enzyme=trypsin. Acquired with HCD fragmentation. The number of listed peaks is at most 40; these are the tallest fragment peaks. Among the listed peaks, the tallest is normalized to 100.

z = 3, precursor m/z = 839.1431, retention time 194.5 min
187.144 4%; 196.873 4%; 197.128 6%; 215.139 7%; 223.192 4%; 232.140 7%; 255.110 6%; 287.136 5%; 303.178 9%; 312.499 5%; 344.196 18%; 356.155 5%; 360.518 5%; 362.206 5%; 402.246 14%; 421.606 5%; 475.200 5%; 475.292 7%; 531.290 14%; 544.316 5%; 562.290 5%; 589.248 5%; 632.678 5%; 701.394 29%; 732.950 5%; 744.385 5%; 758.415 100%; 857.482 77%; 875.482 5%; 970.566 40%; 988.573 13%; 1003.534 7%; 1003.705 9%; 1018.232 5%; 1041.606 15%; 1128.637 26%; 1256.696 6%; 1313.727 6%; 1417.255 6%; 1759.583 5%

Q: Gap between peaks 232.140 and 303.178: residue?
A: The interval measures 71.038 and matches alanine (A), residue mass 71.037.

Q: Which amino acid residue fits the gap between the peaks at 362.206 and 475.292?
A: A residue mass of 113.084, that of leucine or isoleucine (L/I), matches the observed gap of 113.086.

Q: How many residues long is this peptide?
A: A total of 25 residues.

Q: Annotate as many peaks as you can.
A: y2 at 232.14 | y3 at 303.18 | y4 at 402.25 | y5 at 531.29 | y7 at 701.39 | y8 at 758.42 | y9 at 857.48 | y10 at 970.57 | y11 at 1041.61 | y12 at 1128.64 | y13 at 1256.70 | y14 at 1313.73 | b2 at 215.14 | b3 at 362.21 | b4 at 475.29 | b8 at 875.48 | b9 at 988.57 | b2-H2O at 197.13 | b3-H2O at 344.20 | b7-H2O at 744.39 | a2 at 187.14 | TGQ internal at 287.14

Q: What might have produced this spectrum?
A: LTFLAESLLLTGQSAIVGGLEVAGR
Assignment confidence: 99%
Other possibilities: none close

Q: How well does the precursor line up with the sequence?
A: The mass error is +0.7 ppm, as the calculated m/z is 839.1425.

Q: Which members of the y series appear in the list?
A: y2, y3, y4, y5, y7, y8, y9, y10, y11, y12, y13 and y14.

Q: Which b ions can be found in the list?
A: b2, b3, b4, b8 and b9.

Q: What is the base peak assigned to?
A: The peak at m/z 758.415 comes from y8, that is, the last 8 residues (GGLEVAGR), charge 1+.